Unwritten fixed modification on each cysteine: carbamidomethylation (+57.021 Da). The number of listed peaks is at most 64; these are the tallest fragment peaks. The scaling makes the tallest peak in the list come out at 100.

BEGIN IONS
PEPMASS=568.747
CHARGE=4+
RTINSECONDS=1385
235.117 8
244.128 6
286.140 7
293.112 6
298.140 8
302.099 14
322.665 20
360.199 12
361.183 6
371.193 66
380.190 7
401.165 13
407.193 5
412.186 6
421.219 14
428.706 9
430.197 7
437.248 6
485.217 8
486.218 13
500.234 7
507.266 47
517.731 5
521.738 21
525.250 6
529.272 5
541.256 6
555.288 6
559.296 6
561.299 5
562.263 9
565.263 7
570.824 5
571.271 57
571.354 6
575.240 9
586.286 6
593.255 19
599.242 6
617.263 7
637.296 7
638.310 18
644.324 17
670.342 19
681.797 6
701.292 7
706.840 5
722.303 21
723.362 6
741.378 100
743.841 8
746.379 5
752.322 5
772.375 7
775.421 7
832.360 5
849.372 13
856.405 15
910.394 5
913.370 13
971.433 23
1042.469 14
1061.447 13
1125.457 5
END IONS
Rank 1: KDGEYEPAEKPDPDTDYM[Oxidation]R (prob. 90%)
PTMs: oxidation on M18
Backbone bonds with an ion: 9 of 18
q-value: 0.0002
Annotation: y3 485.22; y5 701.29; y7 913.37; y9 1125.46; b2 244.13; b4 430.20; b5 593.26; b6 722.30; b13^3 486.22; y3-CH4SO 421.22; y5-CH4SO 637.30; y6-CH4SO 752.32; y7-CH4SO 849.37; y9-CH4SO 1061.45; b4-H2O 412.19; b5-H2O 575.24; b10-H2O^2 565.26

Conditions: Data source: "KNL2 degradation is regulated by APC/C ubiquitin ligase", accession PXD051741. Material from Arabidopsis thaliana was analysed. Experimental condition: extract: IgG bead affinity purification, in-gel tryptic digest. Proteins were cut into peptides with trypsin. Instrument used: maXis.